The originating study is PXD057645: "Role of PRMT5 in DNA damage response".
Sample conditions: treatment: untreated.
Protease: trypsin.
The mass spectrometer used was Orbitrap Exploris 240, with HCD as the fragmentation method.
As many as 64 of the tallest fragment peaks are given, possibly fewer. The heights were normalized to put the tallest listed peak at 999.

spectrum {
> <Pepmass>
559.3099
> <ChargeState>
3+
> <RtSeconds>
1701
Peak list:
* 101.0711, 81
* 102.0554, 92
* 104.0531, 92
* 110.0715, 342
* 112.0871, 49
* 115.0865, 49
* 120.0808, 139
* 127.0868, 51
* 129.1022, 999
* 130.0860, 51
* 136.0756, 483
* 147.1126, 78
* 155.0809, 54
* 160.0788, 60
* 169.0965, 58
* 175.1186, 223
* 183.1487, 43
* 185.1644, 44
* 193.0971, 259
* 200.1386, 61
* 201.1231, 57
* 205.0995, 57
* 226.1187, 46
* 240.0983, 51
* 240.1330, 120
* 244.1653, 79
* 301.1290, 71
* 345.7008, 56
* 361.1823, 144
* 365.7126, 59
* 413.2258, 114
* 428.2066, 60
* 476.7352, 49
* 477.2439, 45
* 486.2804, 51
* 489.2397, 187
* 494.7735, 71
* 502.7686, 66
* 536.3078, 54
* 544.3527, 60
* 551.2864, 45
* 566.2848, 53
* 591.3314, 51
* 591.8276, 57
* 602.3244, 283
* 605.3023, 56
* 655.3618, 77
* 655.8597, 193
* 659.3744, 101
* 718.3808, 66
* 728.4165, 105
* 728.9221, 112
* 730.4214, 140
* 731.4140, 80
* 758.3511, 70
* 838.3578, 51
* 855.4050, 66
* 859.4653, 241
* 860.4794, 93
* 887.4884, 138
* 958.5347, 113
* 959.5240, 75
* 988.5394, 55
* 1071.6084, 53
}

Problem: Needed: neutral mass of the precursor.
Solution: The calculation (m/z − 1.00728) × 3 returns 1674.908 Da.

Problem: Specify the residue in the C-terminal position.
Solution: Arginine, written R.

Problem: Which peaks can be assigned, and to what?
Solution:
ion	m/z
y1	175.1186
y3	361.1823
y4	489.2397
y5	602.3244
y6	730.4214
y6 2+	365.7126
y7	859.4653
y8	958.5347
y9	1071.6084
y9 2+	536.3078
y12 2+	728.4165
b4	477.2439
b5	605.3023
b6	718.3808
y10-H2O 2+	591.3314
y10-NH3 2+	591.8276
y11-H2O 2+	655.3618
y11-NH3 2+	655.8597
a2	193.0971
Imm-Q	101.0711
Imm-E	102.0554
Imm-R-NH3	112.0871
Imm-Y	136.0756
y12 2+ iso1	728.9221

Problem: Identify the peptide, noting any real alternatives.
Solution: GYKQQLVEKLQGER (confident)

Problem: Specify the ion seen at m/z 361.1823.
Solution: m/z 361.1823 represents y3, namely the last 3 residues (GER), charge 1+.

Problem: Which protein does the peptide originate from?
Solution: Cell division cycle and apoptosis regulator protein 1 (CCAR1, Q8IX12), residues 592 to 605.

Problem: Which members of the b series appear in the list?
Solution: b4, b5 and b6.